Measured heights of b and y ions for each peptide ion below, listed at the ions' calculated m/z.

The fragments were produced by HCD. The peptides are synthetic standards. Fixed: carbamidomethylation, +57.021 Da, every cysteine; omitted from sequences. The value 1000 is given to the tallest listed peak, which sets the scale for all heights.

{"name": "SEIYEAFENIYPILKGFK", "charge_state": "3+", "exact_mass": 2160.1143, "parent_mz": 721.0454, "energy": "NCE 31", "ions": [[147.1128, 63, "y1"], [217.0819, 1000, "b2"], [294.1812, 24, "y2"], [330.1660, 224, "b3"], [351.2027, 153, "y3"], [401.7629, 54, "y7++"], [479.2976, 133, "y4"], [483.2946, 41, "y8++"], [493.2293, 14, "b4"], [592.3817, 125, "y5"], [596.8581, 19, "y10++"], [622.2719, 31, "b5"], [661.3793, 43, "y11++"], [693.3090, 39, "b6"], [705.4658, 33, "y6"], [734.9136, 91, "y12++"], [770.4321, 112, "y13++"], [802.5186, 726, "y7"], [834.9534, 124, "y14++"], [916.4851, 174, "y15++"], [965.5818, 480, "y8"], [973.0271, 54, "y16++"], [1078.6659, 93, "y9"], [1083.4629, 15, "b9"], [1192.7089, 151, "y10"], [1196.5470, 13, "b10"], [1321.7515, 110, "y11"], [1468.8198, 52, "y12"], [1539.8569, 38, "y13"], [1668.8995, 15, "y14"]]}

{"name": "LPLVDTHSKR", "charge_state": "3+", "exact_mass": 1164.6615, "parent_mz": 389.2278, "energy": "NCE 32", "ions": [[175.1190, 885, "y1"], [211.1441, 615, "b2"], [264.1561, 208, "y4++"], [303.2139, 91, "y2"], [314.6799, 722, "y5++"], [372.1934, 364, "y6++"], [390.2459, 536, "y3"], [421.7276, 939, "y7++"], [478.2696, 769, "y8++"], [526.7960, 226, "y9++"], [527.3049, 398, "y4"], [628.3525, 504, "y5"], [639.3712, 76, "b6"], [743.3795, 1000, "y6"], [842.4479, 585, "y7"], [955.5320, 202, "y8"]]}

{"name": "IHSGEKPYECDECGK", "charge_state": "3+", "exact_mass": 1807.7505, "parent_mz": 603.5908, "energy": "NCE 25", "ions": [[147.1128, 6, "y1"], [204.1343, 11, "y2"], [251.1503, 402, "b2"], [338.1823, 39, "b3"], [364.1649, 21, "y3"], [375.2007, 3, "b7++"], [384.6362, 5, "y6++"], [449.1575, 1, "y7++"], [456.7323, 15, "b8++"], [493.2075, 34, "y4"], [521.2536, 15, "b9++"], [524.2463, 7, "b5"], [579.2155, 50, "y9++"], [601.2690, 8, "b10++"], [608.2344, 11, "y5"], [643.2630, 19, "y10++"], [652.3413, 17, "b6"], [658.7824, 30, "b11++"], [707.7843, 6, "y11++"], [723.3037, 14, "b12++"], [736.2950, 79, "y12++"], [768.2651, 31, "y6"], [779.8110, 1000, "y13++"], [803.3190, 7, "b13++"], [831.8298, 8, "b14++"], [848.3405, 27, "y14++"], [897.3077, 17, "y7"], [912.4574, 2, "b8"], [1060.3710, 8, "y8"], [1157.4238, 41, "y9"]]}

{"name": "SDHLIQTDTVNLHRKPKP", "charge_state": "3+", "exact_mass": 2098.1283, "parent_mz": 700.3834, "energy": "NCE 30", "ions": [[116.0706, 144, "y1"], [340.1252, 648, "b3"], [341.2183, 119, "y3"], [453.2092, 446, "b4"], [544.8380, 71, "y9++"], [566.2933, 185, "b5"], [595.3618, 249, "y10++"], [625.4144, 65, "y5"], [703.3992, 130, "y12++"], [762.4733, 126, "y6"], [767.4285, 470, "y13++"], [823.9705, 1000, "y14++"], [880.5125, 447, "y15++"], [949.0419, 78, "y16++"], [989.6003, 76, "y8"], [992.5398, 93, "b17++"]]}

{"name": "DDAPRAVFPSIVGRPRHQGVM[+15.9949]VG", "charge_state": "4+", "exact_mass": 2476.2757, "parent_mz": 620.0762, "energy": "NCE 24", "ions": [[175.1077, 169, "y2"], [231.0612, 99, "b2"], [302.0983, 24, "b3"], [322.1431, 17, "y3"], [363.1825, 83, "b7++"], [436.7167, 86, "b8++"], [485.2431, 19, "b9++"], [526.9511, 44, "b15+++"], [535.9596, 520, "y15+++"], [576.8064, 515, "y10++"], [584.9824, 104, "y16+++"], [605.3171, 99, "y11++"], [626.2892, 33, "b6"], [654.8513, 138, "y12++"], [667.3573, 21, "b18+++"], [686.3644, 26, "b19+++"], [711.3934, 142, "y13++"], [719.3873, 167, "b20+++"], [725.3577, 407, "b7"], [726.0688, 130, "y20+++"], [749.7479, 113, "y21+++"], [754.9094, 232, "y14++"], [768.3990, 1000, "b21+++"], [801.4219, 89, "b22+++"], [803.4357, 636, "y15++"], [872.4261, 347, "b8"]]}